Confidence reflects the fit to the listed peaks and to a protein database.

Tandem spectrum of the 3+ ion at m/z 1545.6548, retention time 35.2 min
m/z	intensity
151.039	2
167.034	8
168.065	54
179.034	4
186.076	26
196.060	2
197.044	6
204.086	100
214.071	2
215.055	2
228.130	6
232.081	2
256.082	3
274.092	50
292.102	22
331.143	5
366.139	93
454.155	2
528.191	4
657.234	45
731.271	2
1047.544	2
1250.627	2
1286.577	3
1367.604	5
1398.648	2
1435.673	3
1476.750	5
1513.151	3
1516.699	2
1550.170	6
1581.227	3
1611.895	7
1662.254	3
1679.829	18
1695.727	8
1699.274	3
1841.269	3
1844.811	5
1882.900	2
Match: not identified
Neutral mass: 4633.943 Da

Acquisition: The sample: material: serum. The digestion used trypsin. The fragments were produced by HCD.